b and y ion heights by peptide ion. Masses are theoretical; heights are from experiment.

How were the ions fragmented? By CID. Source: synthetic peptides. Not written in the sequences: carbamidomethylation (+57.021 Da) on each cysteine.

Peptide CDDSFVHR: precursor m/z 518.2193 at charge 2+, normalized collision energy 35
  [175.119, 34.0] = y1+
  [276.065, 40.0] = b2+
  [279.661, 3.0] = y4++
  [312.178, 97.0] = y2+
  [323.177, 14.0] = y5++
  [380.690, 39.0] = y6++
  [391.092, 57.0] = b3+
  [411.246, 62.0] = y3+
  [431.163, 3.0] = b7++
  [438.204, 8.0] = y7++
  [478.124, 19.0] = b4+
  [558.315, 45.0] = y4+
  [625.192, 13.0] = b5+
  [645.347, 88.0] = y5+
  [724.261, 18.0] = b6+
  [760.374, 100.0] = y6+
  [861.320, 42.0] = b7+
  [875.401, 17.0] = y7+

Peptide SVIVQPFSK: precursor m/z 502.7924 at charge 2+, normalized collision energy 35
  [187.108, 32.0] = b2+
  [234.145, 2.0] = y2+
  [300.192, 32.0] = b3+
  [381.213, 3.0] = y3+
  [399.260, 25.0] = b4+
  [409.742, 90.0] = y7++
  [459.276, 1.0] = y8++
  [478.266, 35.0] = y4+
  [527.319, 13.0] = b5+
  [606.325, 40.0] = y5+
  [705.393, 58.0] = y6+
  [771.440, 2.0] = b7+
  [818.477, 100.0] = y7+
  [858.472, 4.0] = b8+

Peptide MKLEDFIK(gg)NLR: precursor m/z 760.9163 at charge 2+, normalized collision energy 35
  [260.143, 18.0] = b2+
  [288.203, 11.0] = y2+
  [373.227, 20.0] = b3+
  [382.686, 3.0] = b6++
  [402.246, 31.0] = y3+
  [439.228, 5.0] = b7++
  [452.772, 3.0] = y6++
  [502.269, 27.0] = b4+
  [510.285, 6.0] = y7++
  [560.297, 9.0] = b8++
  [574.807, 3.0] = y8++
  [617.296, 66.0] = b5+
  [631.349, 24.0] = y9++
  [644.384, 69.0] = y4+
  [673.860, 7.0] = b10++
  [695.396, 80.0] = y10++
  [757.468, 1.0] = y5+
  [764.365, 4.0] = b6+
  [877.449, 31.0] = b7+
  [904.536, 100.0] = y6+
  [1019.563, 71.0] = y7+
  [1119.587, 27.0] = b8+
  [1148.606, 67.0] = y8+
  [1233.630, 9.0] = b9+
  [1261.690, 80.0] = y9+
  [1346.714, 16.0] = b10+
  [1389.785, 2.0] = y10+